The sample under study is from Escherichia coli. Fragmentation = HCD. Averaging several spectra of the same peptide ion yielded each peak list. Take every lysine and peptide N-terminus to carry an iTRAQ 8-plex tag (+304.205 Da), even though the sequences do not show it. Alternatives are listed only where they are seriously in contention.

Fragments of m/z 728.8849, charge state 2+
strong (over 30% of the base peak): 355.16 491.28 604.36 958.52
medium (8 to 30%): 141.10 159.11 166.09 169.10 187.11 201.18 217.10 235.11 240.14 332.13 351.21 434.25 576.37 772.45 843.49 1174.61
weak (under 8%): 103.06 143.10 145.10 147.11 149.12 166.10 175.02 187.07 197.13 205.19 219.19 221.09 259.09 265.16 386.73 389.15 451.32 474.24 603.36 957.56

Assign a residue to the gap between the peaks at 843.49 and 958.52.
The spacing comes out at 115.03. That corresponds to aspartate (D), residue mass 115.03.

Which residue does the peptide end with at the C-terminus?
It is phenylalanine (F).

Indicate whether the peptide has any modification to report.
No, there is none to report.

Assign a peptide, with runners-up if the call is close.
EGLPAADFSVF
How sure: 99%

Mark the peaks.
166.09 y1
265.16 y2
434.25 b1
491.28 b2
604.36 b3
772.45 b5
843.49 b6
958.52 b7
1174.61 b9-H2O
576.37 a3
141.10 int(PA-CO)
159.11 int(SV-CO)
169.10 int(PA)
187.07 int(AD)
187.11 int(SV)
217.10 int(FS-H2O)
235.11 int(FS)
240.14 int(PAA)
355.16 int(PAAD)

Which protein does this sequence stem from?
NADH-quinone oxidoreductase subunit C/D (nuoC, P33599), residues 85 to 95.

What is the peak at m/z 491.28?
That's b2 at m/z 491.28, in other words the first 2 residues (EG), charge 1+.